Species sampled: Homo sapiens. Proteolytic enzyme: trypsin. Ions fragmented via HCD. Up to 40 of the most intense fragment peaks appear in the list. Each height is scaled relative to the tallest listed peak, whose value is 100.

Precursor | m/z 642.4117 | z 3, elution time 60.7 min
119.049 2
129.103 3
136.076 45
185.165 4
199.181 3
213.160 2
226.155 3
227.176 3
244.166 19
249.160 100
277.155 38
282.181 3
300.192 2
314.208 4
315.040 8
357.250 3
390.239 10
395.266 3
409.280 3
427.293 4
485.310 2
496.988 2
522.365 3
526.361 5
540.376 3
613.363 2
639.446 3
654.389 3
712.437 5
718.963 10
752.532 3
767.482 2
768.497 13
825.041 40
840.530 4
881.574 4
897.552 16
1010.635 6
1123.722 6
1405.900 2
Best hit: YILVSLILLGKVQQLPK
Probability: 99%
Modifications: none
Calculated mass: 1924.2125 Da
Explained intensity: 89%
Bond coverage: 13 of 16
Neutral mass: 1924.213 Da
Order taken from the database: S5-I7, P16-K17
Assignments: y1-H2O+ = 129.10, imm. Y = 136.08, internal LV-CO = 185.17, internal IL-CO = 199.18, internal LV = 213.16, y2-H2O+ = 226.16, internal IL = 227.18, y2+ = 244.17, a2+ = 249.16, b2+ = 277.16, internal LVS-H2O = 282.18, internal LVS = 300.19, internal SLI = 314.21, y3+ = 357.25, b3+ = 390.24, internal SLIL = 427.29, y4+ = 485.31, y5+ = 613.36, y6+ = 712.44, y13++ = 718.96, y14++ = 768.50, y15++ = 825.04, y7+ = 840.53, y16++ = 881.57, y8+ = 897.55, y9+ = 1010.64, y10+ = 1123.72